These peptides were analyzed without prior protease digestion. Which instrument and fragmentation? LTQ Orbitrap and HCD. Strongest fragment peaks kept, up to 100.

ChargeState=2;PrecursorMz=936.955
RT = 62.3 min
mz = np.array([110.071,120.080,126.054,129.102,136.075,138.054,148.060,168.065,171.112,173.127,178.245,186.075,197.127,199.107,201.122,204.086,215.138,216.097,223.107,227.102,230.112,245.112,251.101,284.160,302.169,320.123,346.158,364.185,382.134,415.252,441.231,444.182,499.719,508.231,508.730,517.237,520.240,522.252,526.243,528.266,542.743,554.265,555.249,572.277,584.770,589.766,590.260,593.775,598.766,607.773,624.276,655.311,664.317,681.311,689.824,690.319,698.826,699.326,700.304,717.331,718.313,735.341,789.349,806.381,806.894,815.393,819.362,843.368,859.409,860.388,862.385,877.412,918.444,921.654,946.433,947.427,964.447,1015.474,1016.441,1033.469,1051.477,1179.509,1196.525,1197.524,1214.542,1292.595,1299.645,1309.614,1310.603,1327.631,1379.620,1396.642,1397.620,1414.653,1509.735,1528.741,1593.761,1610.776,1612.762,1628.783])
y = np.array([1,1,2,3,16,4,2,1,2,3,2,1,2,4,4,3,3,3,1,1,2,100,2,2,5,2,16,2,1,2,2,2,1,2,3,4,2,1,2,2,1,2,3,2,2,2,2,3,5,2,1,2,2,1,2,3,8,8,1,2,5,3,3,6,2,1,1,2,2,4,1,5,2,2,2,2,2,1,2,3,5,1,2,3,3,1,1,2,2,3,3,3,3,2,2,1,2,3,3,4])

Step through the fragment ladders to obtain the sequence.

Neutral precursor mass: 1871.895 Da, from m/z 936.955 at charge 2+.

We read the y series from the C-terminus, starting from water plus a proton (19.018):
y1 148.060: +129.042 = E
y2 245.112: +97.052 = P
y3 346.158: +101.046 = T
MH+ exceeds the last y ion by 1526.74, corresponding to a gap, left open

b ions in order from the N-terminus, measured from a proton (1.007):
b2 216.097: +215.090 = a gap that may be N + T, or Q + S (this step gives no order)
b4 444.182: +228.085 = a gap that may be M + P, or N + N (this step gives no order)
b5 572.277: +128.095 = K
b6 735.341: +163.064 = Y
b7 806.381: +71.040 = A
b8 877.412: +71.031 = A
b9 964.447: +87.035 = S
b10 1051.477: +87.030 = S
b11 1214.542: +163.065 = Y
b12 1327.631: +113.089 = L/I
b13 1414.653: +87.022 = S
b15 1628.783: +214.130 = a gap that may be L/I + T (this step gives no order)
From: last b ion; to: whole peptide (MH+ - H2O); difference: 226.11 = a gap that may be E + P (this step gives no order)

b 1414.653 plus y 346.158 differs from the neutral mass plus two protons by 113.10 = L/I

Reading, N- to C-terminus: {215.090}{228.085}KYAASSYLSLTPE (unresolved stretches are given as masses). Mass does not tell L from I, so L stands for either.

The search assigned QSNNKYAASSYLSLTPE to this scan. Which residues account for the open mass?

QS accounts for the 215.090 gap (calc. 215.091).
NN accounts for the 228.085 gap (calc. 228.086).
Calculated mass 1871.890 Da; observed 1871.895 Da.

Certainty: 99%
Peaks accounted for:
y2 245.112
imm. Y 136.075
y3 346.158
b13-NH3 2+ 699.326
b13-H2O 2+ 698.826
b7 806.381
b10 1051.477
b11-H2O 2+ 598.766
b8 877.412
b6-NH3 718.313
int(SLT) 302.169
int(TP) 199.107
b10-H2O 2+ 517.237
int(LS) 201.122
b8-NH3 860.388
b15 1628.783
b7-NH3 789.349
b5-NH3 555.249
b10-H2O 1033.469
b12 1327.631
b2 216.097
int(LS-CO) 173.127
b13-NH3 1397.620
b15-H2O 1610.776
int(LT) 215.138
b11 1214.542
b13-H2O 1396.642
b6 735.341
b11-NH3 1197.524
b12-NH3 1310.603
b9 964.447
b6-H2O 717.331
b10 2+ 526.243
b4 444.182
b13 1414.653
b11 2+ 607.773
y5-H2O 528.266
b14-H2O 1509.735
b5-H2O 554.265
b12-H2O 2+ 655.311
int(TP-CO) 171.112
b12-H2O 1309.614
b5 572.277
b8-H2O 859.409
int(LSLT) 415.252
y1 148.060
int(SY) 251.101
b9-NH3 947.427
int(AAS) 230.112
b12 2+ 664.317
b11-H2O 1196.525
int(SLT-H2O) 284.160
int(SYL) 364.185
int(LT-H2O) 197.127
b9-H2O 946.433
y4-H2O 441.231
y2-H2O 227.102
int(SY-CO) 223.107